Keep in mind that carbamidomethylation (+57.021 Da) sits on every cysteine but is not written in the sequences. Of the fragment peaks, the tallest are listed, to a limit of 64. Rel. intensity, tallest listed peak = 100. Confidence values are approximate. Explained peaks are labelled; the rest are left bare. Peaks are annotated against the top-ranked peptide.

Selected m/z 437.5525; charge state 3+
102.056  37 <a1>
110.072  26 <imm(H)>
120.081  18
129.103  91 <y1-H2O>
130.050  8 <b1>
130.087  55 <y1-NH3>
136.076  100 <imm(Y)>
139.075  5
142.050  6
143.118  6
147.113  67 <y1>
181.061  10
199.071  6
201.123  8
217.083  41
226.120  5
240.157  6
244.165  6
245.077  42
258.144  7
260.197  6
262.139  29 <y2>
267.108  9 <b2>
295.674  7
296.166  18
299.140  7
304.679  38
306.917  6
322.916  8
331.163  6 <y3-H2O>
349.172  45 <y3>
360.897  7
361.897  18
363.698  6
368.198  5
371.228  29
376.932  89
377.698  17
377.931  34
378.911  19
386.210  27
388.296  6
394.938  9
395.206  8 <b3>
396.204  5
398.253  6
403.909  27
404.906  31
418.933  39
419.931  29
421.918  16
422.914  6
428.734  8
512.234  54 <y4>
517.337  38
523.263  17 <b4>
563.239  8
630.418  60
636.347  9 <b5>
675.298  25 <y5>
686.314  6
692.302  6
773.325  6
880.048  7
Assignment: (ac)-SHKQIYYSDK (0.99)
Elemental formula: C59H87N15O19
Calculated monoisotopic mass: 1309.6303 Da
Precursor error: +4.1 ppm
Backbone bonds with an ion: 9 of 9
Protein match: Cyclin-dependent kinases regulatory subunit 1 (CKS1B, P61024)
Protein positions: 2-11
Organism: Homo sapiens
Measured neutral mass: 1309.636 Da

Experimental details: Sample: Homo sapiens. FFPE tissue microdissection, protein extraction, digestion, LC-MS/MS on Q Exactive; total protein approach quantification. Experimental condition: material: colorectal tissue, microdissected cells (FFPE); clinical group: cancer. Digestion was done with trypsin. Fragmentation: HCD.